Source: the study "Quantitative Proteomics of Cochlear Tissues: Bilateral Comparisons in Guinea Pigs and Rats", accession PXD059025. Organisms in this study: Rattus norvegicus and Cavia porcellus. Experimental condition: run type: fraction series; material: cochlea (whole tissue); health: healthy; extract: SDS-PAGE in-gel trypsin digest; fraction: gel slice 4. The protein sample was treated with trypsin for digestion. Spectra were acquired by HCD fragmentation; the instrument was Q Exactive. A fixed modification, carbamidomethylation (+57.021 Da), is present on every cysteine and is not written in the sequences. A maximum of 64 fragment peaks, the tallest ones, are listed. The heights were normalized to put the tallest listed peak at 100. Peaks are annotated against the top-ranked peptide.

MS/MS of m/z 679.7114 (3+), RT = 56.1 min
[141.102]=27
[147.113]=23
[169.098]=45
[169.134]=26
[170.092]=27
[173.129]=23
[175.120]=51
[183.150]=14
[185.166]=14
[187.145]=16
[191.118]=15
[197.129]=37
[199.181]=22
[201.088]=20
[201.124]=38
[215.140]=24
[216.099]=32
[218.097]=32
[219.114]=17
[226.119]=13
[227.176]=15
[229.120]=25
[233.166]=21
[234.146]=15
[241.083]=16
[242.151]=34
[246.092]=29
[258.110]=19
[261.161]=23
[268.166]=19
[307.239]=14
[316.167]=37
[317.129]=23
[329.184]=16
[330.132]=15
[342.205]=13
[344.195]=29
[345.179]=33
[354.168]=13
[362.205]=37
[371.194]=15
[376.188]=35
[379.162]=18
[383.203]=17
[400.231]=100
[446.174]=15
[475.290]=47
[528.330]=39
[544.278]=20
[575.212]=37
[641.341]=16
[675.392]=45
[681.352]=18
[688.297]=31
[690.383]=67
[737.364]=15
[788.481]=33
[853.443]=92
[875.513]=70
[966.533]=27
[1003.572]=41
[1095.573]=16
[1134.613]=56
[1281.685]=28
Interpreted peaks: 400.231: y4 | 875.513: y8 | 1134.613: y10 | 175.120: y1 | 675.392: y6 | 1003.572: y9 | 528.330: y5 | 316.167: internal PAF | 197.129: b2 | 376.188: internal FLD | 788.481: y7 | 1281.685: y11 | 169.134: a2 | 544.278: internal PAFLD | 268.166: b3 | 383.203: y4-NH3 | 329.184: internal QSL | 641.341: y11²⁺ | 226.119: internal PGA | 342.205: internal LDL
Candidate: VPAFLDLFMQSLFKPGAR (prob. 99%)
Molecular formula: C97H149N23O23S; Calculated monoisotopic mass: 2036.0917 Da; Error: +10.1 ppm; Share of listed intensity explained: 38%; Source protein: Negative elongation factor complex member C/D (NELFCD, H0VCP5); Residues: 339-356; Neutral mass: 2036.112 Da; Residues whose order the peaks leave open: V1-P2, F4-L7, P15-A17